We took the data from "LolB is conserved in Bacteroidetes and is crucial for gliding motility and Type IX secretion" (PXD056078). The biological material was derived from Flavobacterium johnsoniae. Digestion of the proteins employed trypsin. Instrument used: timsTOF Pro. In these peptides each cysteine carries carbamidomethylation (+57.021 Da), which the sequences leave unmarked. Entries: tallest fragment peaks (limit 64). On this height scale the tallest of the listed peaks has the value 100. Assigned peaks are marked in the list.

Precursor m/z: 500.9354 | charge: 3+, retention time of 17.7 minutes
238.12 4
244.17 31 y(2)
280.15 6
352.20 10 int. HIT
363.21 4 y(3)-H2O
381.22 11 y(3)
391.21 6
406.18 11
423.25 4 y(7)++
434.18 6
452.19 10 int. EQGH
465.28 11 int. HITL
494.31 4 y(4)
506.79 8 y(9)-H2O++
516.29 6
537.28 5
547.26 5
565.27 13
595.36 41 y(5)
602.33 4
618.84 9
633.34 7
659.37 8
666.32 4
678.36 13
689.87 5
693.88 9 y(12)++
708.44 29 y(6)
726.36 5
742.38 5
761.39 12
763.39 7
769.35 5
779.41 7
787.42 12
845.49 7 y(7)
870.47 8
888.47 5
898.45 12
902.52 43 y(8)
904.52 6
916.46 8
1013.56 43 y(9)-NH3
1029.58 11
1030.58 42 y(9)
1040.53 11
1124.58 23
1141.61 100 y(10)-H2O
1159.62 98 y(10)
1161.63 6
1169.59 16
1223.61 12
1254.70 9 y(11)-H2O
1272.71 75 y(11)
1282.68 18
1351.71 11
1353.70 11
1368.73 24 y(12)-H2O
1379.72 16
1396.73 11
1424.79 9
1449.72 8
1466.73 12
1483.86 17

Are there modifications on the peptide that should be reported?
None.

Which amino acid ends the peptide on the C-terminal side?
K = lysine.

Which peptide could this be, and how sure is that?
NNIEQGHITLHPK
Chance of being right: 99%